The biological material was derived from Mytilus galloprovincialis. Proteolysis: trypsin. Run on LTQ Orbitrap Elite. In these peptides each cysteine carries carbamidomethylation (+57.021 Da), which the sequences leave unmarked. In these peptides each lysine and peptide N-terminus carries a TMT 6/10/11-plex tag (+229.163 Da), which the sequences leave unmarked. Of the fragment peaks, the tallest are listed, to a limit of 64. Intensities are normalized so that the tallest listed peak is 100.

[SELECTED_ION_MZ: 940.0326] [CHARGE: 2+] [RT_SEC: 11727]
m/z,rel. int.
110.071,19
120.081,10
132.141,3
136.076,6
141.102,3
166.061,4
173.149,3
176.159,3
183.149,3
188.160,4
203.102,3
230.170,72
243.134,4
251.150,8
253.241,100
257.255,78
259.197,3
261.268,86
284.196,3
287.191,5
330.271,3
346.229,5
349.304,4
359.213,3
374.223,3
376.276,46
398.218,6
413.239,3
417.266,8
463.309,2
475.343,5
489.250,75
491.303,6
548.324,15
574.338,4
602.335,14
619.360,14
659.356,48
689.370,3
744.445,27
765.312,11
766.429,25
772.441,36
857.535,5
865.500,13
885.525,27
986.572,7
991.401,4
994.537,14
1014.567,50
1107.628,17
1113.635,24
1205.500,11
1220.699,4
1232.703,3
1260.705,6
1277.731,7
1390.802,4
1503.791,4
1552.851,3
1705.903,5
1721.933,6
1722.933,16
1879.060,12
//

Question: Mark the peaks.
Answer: 376.276 y1, 491.303 y2, 548.324 y3, 619.360 y4, 766.429 y5, 865.500 y6, 994.537 y7, 1107.628 y8, 1220.699 y9, 1277.731 y10, 1390.802 y11, 287.191 b1, 374.223 b2, 489.250 b3, 602.335 b4, 659.356 b5, 772.441 b6, 885.525 b7, 1014.567 b8, 1113.635 b9, 1260.705 b10, 1503.791 b13, 259.197 a1, 346.229 a2, 574.338 a4, 744.445 a6, 857.535 a7, 986.572 a8, 1232.703 a10, 1879.060 parent, 243.134 internal LE, 284.196 internal IGI, 413.239 internal GILE, 120.081 immonium F, 230.170 cleaved tag

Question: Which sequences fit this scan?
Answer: GSDIGILEVFAGDK
Probability: 99%

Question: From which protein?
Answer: Uncharacterized protein (MGAL_10B032120, A0A8B6CYA5), residues 778 to 791.

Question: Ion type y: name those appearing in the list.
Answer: y1, y2, y3, y4, y5, y6, y7, y8, y9, y10 and y11.

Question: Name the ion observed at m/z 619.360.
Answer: That's y4 at m/z 619.360, in other words the last 4 residues (AGDK), charge 1+.

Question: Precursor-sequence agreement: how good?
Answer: m/z calculated: 940.0325. Resulting error: +0.1 ppm.